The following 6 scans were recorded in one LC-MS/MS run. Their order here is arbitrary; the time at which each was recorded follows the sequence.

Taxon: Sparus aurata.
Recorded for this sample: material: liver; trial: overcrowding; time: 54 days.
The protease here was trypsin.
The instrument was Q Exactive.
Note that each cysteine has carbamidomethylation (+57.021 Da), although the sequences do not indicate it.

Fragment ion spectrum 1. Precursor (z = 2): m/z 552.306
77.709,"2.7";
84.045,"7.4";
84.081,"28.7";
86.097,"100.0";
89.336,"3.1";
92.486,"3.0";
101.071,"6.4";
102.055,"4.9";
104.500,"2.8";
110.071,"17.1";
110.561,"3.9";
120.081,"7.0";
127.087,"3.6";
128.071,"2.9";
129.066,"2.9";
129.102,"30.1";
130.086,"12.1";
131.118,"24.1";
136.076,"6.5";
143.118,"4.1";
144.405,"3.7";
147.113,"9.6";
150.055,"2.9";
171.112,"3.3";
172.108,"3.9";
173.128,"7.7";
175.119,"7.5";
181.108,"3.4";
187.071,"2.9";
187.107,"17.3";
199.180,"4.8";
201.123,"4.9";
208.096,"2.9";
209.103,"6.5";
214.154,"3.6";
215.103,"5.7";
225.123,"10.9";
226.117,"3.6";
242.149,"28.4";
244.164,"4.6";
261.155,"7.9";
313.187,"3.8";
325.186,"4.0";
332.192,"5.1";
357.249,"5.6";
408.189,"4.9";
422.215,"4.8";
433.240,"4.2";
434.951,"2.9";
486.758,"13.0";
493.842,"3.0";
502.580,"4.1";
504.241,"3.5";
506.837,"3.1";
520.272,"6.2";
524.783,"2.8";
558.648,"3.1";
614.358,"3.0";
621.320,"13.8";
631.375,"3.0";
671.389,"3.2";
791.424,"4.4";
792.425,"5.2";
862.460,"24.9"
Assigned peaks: imm Q-NH3 at 84.045, imm K-NH3 at 84.081, imm L/I at 86.097, imm Q at 101.071, internal AG at 129.066, y1-H2O at 129.102, y1-NH3 at 130.086, internal GL-CO at 143.118, y1 at 147.113, internal GL at 171.112, a2 at 214.154, b2-NH3 at 225.123, b2 at 242.149, y2 at 261.155, b3 at 313.187, y3 at 332.192, y4 at 433.240, y10-H2O^2 at 486.758, y5 at 520.272, y6 at 621.320, y8 at 791.424, y9 at 862.460
Candidates:
  IQAGLTSTANK 0.99
RT (min): 24.0

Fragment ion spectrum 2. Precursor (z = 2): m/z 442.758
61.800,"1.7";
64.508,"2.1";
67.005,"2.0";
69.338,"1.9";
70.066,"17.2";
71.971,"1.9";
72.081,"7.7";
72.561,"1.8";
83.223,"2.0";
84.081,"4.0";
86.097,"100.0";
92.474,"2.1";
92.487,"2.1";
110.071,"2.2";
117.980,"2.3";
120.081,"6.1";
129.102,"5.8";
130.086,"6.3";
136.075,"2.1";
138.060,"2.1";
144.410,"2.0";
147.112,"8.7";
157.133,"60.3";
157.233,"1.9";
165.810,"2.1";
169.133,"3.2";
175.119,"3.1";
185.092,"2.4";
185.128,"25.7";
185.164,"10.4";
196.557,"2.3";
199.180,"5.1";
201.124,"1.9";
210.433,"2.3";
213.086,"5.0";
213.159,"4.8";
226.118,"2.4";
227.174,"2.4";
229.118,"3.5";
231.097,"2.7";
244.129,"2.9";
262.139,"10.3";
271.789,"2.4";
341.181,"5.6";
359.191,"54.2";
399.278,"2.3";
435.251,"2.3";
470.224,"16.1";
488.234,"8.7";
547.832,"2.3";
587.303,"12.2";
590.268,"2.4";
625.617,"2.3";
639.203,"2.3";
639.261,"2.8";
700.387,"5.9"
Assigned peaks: imm P at 70.066, imm V at 72.081, imm K-NH3 at 84.081, imm L/I at 86.097, y1-H2O at 129.102, y1-NH3 at 130.086, y1 at 147.112, a2 at 157.133, internal PD-CO at 185.092, b2 at 185.128, internal IV-CO at 185.164, internal LI-CO at 199.180, internal VE-CO at 201.124, internal PD at 213.086, internal IV at 213.159, internal LI at 227.174, internal VE at 229.118, y2-H2O at 244.129, y2 at 262.139, y3-H2O at 341.181, y3 at 359.191, y4-H2O at 470.224, y4 at 488.234, y5 at 587.303, y6 at 700.387
Candidates:
  ALIVEPDK 0.99
RT (min): 40.1

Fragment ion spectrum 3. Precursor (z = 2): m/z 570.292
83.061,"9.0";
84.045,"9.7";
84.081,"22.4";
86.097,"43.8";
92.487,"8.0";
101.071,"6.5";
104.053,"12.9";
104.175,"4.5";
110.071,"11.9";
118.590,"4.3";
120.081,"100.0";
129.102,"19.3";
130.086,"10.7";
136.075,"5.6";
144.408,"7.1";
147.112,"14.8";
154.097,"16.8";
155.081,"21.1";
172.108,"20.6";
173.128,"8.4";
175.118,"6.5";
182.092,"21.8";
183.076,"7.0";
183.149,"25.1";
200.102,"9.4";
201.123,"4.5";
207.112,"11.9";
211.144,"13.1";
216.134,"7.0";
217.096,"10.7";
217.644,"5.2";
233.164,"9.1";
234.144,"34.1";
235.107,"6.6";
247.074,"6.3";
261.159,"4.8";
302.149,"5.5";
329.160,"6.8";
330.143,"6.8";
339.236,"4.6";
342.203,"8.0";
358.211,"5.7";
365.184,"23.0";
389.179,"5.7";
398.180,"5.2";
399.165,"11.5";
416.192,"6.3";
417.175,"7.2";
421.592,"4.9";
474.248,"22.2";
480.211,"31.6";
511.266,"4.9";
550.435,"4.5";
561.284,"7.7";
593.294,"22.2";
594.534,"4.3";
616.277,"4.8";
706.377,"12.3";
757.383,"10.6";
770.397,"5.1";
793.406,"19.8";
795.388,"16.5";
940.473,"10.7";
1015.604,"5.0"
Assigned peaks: imm Q-NH3 at 84.045, imm K-NH3 at 84.081, imm L/I at 86.097, a1 at 101.071, imm M at 104.053, imm F at 120.081, y1-H2O at 129.102, y1-NH3 at 130.086, y1 at 147.112, a2 at 172.108, internal SL-CO at 173.128, b2-H2O at 182.092, b2-NH3 at 183.076, b2 at 200.102, internal SL at 201.123, internal FS-CO at 207.112, y2-H2O at 216.134, internal FS-H2O at 217.096, y2 at 234.144, internal FS at 235.107, internal DM at 247.074, b3-H2O at 329.160, b3-NH3 at 330.143, internal LID at 342.203, y3 at 365.184, b4-H2O at 416.192, b4-NH3 at 417.175, y4 at 480.211, p-H2O^2 at 561.284, y5 at 593.294, y6 at 706.377, b7-H2O at 757.383, y7 at 793.406, y8 at 940.473
Candidates:
  QAFSLIDMSK 0.99
RT (min): 93.6

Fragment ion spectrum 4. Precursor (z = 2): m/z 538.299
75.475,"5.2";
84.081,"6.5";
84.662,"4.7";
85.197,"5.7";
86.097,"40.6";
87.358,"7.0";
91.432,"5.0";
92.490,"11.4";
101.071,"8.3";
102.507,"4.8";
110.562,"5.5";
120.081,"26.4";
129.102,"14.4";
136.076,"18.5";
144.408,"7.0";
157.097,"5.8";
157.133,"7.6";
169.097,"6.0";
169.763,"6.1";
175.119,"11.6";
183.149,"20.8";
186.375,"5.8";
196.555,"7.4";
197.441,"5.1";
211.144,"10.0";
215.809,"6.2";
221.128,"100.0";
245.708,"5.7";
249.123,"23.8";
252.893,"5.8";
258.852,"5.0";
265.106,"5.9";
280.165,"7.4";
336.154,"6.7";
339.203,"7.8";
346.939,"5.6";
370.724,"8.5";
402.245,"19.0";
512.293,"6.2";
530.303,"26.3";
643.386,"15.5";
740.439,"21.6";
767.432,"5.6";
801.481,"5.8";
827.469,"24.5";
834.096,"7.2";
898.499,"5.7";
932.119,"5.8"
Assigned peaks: imm L/I at 86.097, imm Q at 101.071, imm F at 120.081, y1 at 175.119, internal PI-CO at 183.149, internal PI at 211.144, a2 at 221.128, b2 at 249.123, b3 at 336.154, internal PIQ at 339.203, y6^2 at 370.724, y3 at 402.245, y4-H2O at 512.293, y4 at 530.303, y5 at 643.386, y6 at 740.439, y7 at 827.469
Candidates:
  TFSPIQINR 0.99
RT (min): 66.4

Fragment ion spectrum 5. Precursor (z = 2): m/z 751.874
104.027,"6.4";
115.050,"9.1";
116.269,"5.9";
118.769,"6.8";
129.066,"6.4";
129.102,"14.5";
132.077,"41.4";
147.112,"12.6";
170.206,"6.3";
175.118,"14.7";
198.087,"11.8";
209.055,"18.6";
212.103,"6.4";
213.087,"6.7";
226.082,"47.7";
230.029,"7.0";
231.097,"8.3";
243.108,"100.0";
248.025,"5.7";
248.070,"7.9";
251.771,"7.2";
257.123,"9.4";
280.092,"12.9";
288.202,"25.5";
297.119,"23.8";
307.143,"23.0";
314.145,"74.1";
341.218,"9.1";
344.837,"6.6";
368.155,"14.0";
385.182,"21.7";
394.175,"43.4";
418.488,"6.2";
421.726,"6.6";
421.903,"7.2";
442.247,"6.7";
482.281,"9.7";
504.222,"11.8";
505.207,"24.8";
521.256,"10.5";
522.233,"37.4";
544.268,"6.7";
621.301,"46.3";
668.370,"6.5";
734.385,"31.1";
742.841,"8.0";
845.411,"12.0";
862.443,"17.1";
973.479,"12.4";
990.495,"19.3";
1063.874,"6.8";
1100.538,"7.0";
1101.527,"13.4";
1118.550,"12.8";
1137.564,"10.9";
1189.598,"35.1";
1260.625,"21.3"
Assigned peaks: y1-H2O at 129.102, y1 at 147.112, b2-NH3 at 226.082, b2 at 243.108, internal SC at 248.070, internal QQ at 257.123, b3-NH3 at 297.119, y2 at 307.143, b3 at 314.145, internal QLV at 341.218, b4-NH3 at 368.155, b4 at 385.182, y3 at 394.175, y4-H2O at 504.222, y4-NH3 at 505.207, y4 at 522.233, y5 at 621.301, y6 at 734.385, y7-NH3 at 845.411, y7 at 862.443, y8-NH3 at 973.479, y8 at 990.495, y9-NH3 at 1101.527, y9 at 1118.550, y10 at 1189.598, y11 at 1260.625
Candidates:
  NQAAQQQLVQSCK 0.99
RT (min): 23.3

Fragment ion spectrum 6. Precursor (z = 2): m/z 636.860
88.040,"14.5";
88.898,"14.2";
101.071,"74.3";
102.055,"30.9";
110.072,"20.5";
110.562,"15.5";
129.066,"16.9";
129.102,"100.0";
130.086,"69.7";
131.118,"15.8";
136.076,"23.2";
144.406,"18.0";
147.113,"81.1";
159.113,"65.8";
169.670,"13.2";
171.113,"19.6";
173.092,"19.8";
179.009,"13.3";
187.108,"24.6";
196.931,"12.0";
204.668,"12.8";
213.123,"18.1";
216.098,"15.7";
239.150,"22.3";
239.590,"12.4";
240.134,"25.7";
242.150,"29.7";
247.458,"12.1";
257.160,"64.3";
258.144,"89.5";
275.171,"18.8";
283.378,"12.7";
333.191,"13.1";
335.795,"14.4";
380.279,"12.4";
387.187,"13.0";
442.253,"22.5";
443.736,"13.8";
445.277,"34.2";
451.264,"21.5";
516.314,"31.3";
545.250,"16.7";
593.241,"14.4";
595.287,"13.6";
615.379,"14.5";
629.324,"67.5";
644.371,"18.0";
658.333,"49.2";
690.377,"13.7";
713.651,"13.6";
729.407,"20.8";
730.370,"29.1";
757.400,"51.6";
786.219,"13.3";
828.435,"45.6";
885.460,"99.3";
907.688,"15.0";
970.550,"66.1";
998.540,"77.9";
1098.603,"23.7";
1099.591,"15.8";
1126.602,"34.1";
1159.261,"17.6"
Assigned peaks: imm Q at 101.071, imm E at 102.055, y1-H2O at 129.102, y1-NH3 at 130.086, y1 at 147.113, internal AGL at 242.150, y2-H2O at 257.160, y2-NH3 at 258.144, y2 at 275.171, y4 at 445.277, y5 at 516.314, b4 at 545.250, y6 at 615.379, b5 at 658.333, a6 at 729.407, b6 at 757.400, b7 at 828.435, b8 at 885.460, a9 at 970.550, b9 at 998.540, a10 at 1098.603, b10 at 1126.602
Candidates:
  MREQLVAGLQK 0.99
RT (min): 37.4